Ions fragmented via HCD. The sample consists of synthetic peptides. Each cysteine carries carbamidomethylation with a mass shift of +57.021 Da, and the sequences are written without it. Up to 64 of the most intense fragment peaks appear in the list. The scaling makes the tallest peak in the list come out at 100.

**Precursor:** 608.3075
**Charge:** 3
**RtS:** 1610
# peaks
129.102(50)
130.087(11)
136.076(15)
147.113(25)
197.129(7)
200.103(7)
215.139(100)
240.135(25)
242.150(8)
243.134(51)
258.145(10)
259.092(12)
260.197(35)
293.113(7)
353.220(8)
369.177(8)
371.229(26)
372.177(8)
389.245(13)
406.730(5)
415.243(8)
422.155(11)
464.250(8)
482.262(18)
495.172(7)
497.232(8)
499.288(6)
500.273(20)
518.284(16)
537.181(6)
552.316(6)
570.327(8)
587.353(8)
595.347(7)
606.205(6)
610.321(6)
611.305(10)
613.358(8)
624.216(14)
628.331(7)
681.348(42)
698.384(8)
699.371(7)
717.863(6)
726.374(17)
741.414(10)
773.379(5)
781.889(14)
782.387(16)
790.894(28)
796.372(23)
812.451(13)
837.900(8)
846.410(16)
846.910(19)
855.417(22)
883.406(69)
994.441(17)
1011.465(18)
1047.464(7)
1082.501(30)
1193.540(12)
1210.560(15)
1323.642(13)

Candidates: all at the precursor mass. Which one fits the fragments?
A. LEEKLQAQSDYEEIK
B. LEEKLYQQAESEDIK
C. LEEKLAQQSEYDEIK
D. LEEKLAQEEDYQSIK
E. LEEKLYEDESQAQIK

A - LEEKLQAQSDYEEIK. In terms of matched b and y ions, the counts are 20 for A, 11 for B, 17 for C, 14 for D and 12 for E.

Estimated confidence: very high, 99%
Peaks accounted for:
129.102: y1-H2O
130.087: y1-NH3
136.076: immonium Y
147.113: y1
200.103: internal QA
215.139: a2
240.135: internal EK-H2O
242.150: internal LQ
243.134: b2
258.145: internal EK
259.092: internal EE
260.197: y2
293.113: internal YE
371.229: y3-H2O
372.177: b3
406.730: b7 2+
422.155: internal YEE
482.262: b4-H2O
495.172: internal SDYE
497.232: y8-H2O 2+
499.288: internal EKLQ
500.273: b4
518.284: y4
537.181: internal DYEE
595.347: b5-H2O
613.358: b5
681.348: y5
717.863: y12-NH3 2+
726.374: y12 2+
741.414: b6
781.889: y13-H2O 2+
782.387: y13-NH3 2+
790.894: y13 2+
796.372: y6
812.451: b7
846.410: y14-H2O 2+
846.910: y14-NH3 2+
855.417: y14 2+
883.406: y7
994.441: y8-NH3
1011.465: y8
1082.501: y9
1193.540: y10-NH3
1210.560: y10
1323.642: y11